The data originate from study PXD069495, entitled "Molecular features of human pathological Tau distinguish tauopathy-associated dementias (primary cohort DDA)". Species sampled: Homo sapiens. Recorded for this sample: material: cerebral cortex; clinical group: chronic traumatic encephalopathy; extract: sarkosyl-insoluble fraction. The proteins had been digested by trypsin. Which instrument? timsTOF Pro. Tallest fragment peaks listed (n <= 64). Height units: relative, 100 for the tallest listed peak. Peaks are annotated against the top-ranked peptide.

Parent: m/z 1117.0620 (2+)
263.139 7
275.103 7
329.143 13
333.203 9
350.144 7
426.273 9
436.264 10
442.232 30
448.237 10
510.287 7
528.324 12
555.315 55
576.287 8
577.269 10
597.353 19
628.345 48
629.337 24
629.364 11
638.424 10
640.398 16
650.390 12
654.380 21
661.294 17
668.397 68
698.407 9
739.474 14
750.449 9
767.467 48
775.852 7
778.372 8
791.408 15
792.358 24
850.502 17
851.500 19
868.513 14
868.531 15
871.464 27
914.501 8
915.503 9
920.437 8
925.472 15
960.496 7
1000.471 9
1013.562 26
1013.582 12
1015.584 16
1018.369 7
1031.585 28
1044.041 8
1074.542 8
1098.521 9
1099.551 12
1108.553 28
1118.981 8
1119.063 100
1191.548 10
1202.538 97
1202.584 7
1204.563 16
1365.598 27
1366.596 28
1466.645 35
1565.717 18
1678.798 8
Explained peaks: 329.143 [int(QEA)], 442.232 [b5], 555.315 [b6], 576.287 [y4], 640.398 [a7], 650.390 [b7-18], 668.397 [b7], 739.474 [a8], 767.467 [b8], 850.502 [b9-18], 851.500 [b9-18 M+1], 868.513 [b9], 960.496 [y17^2], 1013.562 [b10-18], 1031.585 [b10], 1044.041 [y19-17^2], 1108.553 [prec-17^2], 1202.538 [y10], 1365.598 [y11], 1366.596 [y11 M+1], 1466.645 [y12], 1565.717 [y13], 1678.798 [y14]
Hits:
  EALAGLLVTYPNSQEAENWK (0.85)
PTMs: none; Theoretical neutral mass: 2232.1063 Da; Precursor mass error: +1.4 ppm; Intensity explained: 51%; Cleavages seen: 8 of 19; Observed mass: 2232.109 Da; Order not fixed by the main ion series: E1-L3, A4-G5, P11-A16, E17-K20